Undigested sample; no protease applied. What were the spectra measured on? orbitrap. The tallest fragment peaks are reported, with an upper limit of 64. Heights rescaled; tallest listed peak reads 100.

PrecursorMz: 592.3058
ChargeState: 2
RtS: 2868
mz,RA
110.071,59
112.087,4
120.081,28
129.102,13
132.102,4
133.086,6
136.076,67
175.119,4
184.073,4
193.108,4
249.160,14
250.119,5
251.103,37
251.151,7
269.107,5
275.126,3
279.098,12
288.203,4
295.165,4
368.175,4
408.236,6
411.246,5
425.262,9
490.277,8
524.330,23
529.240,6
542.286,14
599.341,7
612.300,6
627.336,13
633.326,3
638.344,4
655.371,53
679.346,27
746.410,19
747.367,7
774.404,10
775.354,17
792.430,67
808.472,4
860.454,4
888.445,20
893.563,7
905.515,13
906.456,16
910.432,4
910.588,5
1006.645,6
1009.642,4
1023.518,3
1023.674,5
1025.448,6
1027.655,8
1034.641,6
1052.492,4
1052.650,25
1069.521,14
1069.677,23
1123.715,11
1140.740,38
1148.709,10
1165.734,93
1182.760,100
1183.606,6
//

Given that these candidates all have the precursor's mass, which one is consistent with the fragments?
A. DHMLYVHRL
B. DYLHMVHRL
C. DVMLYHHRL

The answer is B. The counts of b and y ions that match are 5 for A, 9 for B and 4 for C.

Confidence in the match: near certain, 99%
Annotation: 110.071 immonium H, 112.087 immonium R-NH3, 132.102 y(1), 136.076 immonium Y, 251.103 a(2), 279.098 b(2), 288.203 y(2), 368.175 int HMV, 408.236 y(3)-NH3, 425.262 y(3), 524.330 y(4), 529.240 b(4), 638.344 y(5)-NH3, 655.371 y(5), 792.430 y(6), 905.515 y(7), 1183.606 parent
Probable second peptide in the scan: LYGRHFNYL, 2+, precursor 591.81. Ions: 295.165 y(2), 490.277 b(4), 627.336 b(5), 774.404 b(6), 888.445 b(7), 906.456 y(7), 1069.521 y(8)